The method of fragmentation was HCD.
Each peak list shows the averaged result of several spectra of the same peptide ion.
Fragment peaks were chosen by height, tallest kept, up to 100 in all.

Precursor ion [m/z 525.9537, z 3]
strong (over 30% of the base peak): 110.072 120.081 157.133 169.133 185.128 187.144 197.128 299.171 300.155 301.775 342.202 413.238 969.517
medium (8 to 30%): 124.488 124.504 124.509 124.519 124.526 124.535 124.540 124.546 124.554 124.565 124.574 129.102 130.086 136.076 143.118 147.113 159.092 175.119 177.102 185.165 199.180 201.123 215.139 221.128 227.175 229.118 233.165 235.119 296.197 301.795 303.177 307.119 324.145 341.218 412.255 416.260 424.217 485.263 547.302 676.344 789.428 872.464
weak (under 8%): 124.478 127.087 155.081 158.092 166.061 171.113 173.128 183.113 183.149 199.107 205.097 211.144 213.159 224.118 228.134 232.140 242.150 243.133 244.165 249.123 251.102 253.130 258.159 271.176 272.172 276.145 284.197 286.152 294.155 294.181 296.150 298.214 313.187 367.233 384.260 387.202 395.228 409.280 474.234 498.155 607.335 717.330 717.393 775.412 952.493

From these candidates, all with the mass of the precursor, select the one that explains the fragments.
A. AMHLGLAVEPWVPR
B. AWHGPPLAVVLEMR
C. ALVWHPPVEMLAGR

C, which is ALVWHPPVEMLAGR. Matching b and y ions: 2 for A, 1 for B and 13 for C.

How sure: high, 99%
Ions assigned: 110.072 is immonium H, 157.133 is a(2), 158.092 is y(1)-NH3, 159.092 is immonium W, 175.119 is y(1), 185.128 is b(2), 232.140 is y(2), 242.150 is internal LAG, 284.197 is b(3), 286.152 is y(3)-NH3, 294.181 is internal PPV, 303.177 is y(3), 416.260 is y(4), 485.263 is y(9)++, 547.302 is y(5), 607.335 is b(5), 676.344 is y(6), 775.412 is y(7), 872.464 is y(8), 952.493 is y(9)-NH3, 969.517 is y(9)